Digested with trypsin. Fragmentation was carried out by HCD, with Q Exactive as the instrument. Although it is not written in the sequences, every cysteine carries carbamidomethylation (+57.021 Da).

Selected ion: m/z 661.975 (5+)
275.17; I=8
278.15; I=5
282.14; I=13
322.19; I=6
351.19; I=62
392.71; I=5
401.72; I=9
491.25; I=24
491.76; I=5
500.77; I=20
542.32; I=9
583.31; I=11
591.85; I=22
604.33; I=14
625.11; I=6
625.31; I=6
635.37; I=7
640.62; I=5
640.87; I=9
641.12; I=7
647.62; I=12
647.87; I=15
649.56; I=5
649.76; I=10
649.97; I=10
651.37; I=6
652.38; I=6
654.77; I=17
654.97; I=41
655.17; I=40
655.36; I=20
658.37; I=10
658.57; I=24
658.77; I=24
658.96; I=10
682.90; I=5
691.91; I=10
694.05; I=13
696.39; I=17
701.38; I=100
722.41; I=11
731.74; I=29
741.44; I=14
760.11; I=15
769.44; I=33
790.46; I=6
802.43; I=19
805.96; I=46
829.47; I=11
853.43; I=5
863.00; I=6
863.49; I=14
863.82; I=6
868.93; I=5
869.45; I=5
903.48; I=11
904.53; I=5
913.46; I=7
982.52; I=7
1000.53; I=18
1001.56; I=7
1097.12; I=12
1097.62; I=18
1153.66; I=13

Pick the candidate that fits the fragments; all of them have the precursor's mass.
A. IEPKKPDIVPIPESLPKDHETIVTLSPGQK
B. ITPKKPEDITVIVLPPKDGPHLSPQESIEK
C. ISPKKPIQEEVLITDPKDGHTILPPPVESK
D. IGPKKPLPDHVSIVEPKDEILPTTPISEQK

D
How many b and y ions match? 3 for A, 0 for B, 0 for C and 21 for D.

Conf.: 0.99
Marked peaks:
ion	m/z
y6	701.38
y6²⁺	351.19
b15²⁺	805.96
b21³⁺	769.44
b20³⁺	731.74
prec-NH3⁵⁺	658.57
prec-NH3⁵⁺ M+1	658.77
y4	491.25
b11²⁺	591.85
y9²⁺	500.77
y7	802.43
b20²⁺ M+1	1097.62
y9	1000.53
int PKDEIL	696.39
y5	604.33
b14²⁺	741.44
b21²⁺	1153.66
b19³⁺	694.05
b20²⁺	1097.12
y8	903.48
int PKDEI	583.31
prec-H2O⁵⁺	658.37
prec-NH3⁵⁺ M+2	658.96
b13²⁺	691.91
b10²⁺	542.32
y7²⁺	401.72
y2	275.17
b12²⁺	635.37
y9-H2O	982.52
b13-H2O²⁺	682.90
y7-H2O²⁺	392.71
y9-H2O²⁺	491.76